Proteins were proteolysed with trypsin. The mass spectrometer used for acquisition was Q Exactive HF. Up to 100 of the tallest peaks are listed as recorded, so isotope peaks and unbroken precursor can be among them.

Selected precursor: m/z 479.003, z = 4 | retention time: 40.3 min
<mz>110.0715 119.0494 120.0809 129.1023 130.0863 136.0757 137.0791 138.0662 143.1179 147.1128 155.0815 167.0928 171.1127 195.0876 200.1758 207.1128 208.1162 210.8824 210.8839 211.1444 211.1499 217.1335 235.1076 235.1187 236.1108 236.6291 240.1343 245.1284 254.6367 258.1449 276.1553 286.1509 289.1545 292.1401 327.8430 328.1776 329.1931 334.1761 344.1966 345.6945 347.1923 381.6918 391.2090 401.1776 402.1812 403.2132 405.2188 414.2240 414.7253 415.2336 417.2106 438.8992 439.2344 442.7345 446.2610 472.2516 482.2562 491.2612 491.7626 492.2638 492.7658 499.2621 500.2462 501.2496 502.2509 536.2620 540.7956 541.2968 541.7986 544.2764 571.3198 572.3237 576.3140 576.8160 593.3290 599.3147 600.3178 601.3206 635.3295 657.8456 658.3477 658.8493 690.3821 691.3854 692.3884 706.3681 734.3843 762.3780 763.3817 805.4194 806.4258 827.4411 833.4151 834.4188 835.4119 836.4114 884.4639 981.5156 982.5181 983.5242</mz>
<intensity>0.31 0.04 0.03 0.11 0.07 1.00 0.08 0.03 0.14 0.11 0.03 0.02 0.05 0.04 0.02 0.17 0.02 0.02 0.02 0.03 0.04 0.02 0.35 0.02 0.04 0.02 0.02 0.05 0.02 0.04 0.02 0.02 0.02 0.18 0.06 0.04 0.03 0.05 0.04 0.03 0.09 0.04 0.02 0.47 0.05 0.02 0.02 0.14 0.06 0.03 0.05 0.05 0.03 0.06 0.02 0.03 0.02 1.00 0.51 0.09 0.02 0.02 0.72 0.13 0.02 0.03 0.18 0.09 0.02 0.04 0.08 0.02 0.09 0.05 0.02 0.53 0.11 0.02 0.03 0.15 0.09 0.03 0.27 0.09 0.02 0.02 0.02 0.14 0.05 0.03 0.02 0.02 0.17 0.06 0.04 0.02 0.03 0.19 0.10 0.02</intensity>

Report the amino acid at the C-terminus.
Lysine, K.

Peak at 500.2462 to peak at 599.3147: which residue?
Gap: 99.0685 | Match: valine (V) | Residue mass: 99.0684

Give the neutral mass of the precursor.
By the relation M = (m/z − 1.00728) × 4, M is 1911.983 Da.

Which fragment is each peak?
110.0715 = Imm-H; 120.0809 = Imm-F; 129.1023 = y1-18; 130.0863 = y1-17; 136.0757 = Imm-Y; 137.0791 = Imm-Y iso1; 143.1179 = internal AV-28; 147.1128 = y1; 155.0815 = internal PG; 167.0928 = internal GH-28; 171.1127 = internal AV; 195.0876 = internal GH; 207.1128 = internal YA-28; 208.1162 = internal YA-28 iso1; 217.1335 = internal PF-28; 235.1076 = internal YA; 235.1187 = internal HP; 236.1108 = internal YA iso1; 245.1284 = internal PF; 258.1449 = y2-18; 276.1553 = y2; 286.1509 = b2; 292.1401 = internal PGH; 327.8430 = y9^3; 328.1776 = y9^3 iso1; 334.1761 = internal VYA; 344.1966 = internal PFV; 345.6945 = y6^2; 347.1923 = y3; 381.6918 = b6^2; 391.2090 = internal VPGH; 401.1776 = b3; 402.1812 = b3 iso1; 405.2188 = y7-18^2; 414.2240 = y7^2; 414.7253 = y7^2 iso1; 415.2336 = internal PFVA; 417.2106 = b7^2; 438.8992 = y12^3; 439.2344 = y12^3 iso1; 442.7345 = y8^2; 446.2610 = y4; 472.2516 = a4; 482.2562 = y9-18^2; 491.2612 = y9^2; 491.7626 = y9^2 iso1; 492.2638 = y9^2 iso2; 492.7658 = y9^2 iso3; 500.2462 = b4; 501.2496 = b4 iso1; 502.2509 = b4 iso2; 536.2620 = internal PGHPF; 540.7956 = y10^2; 541.2968 = y10^2 iso1; 541.7986 = y10^2 iso2; 544.2764 = internal PFVAE; 571.3198 = a5; 572.3237 = a5 iso1; 576.3140 = y11^2; 576.8160 = y11^2 iso1; 593.3290 = y5; 599.3147 = b5; 600.3178 = b5 iso1; 601.3206 = b5 iso2; 635.3295 = internal PGHPFV; 657.8456 = y12^2; 658.3477 = y12^2 iso1; 658.8493 = y12^2 iso2; 690.3821 = y6; 691.3854 = y6 iso1; 692.3884 = y6 iso2; 734.3843 = a6; 762.3780 = b6; 763.3817 = b6 iso1; 805.4194 = y15-18^2; 827.4411 = y7; 833.4151 = b7; 834.4188 = b7 iso1; 884.4639 = y8; 981.5156 = y9; 982.5181 = y9 iso1; 983.5242 = y9 iso2

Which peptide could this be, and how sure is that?
REDVVYAVPGHPFVAEK
How sure: near certain, 99%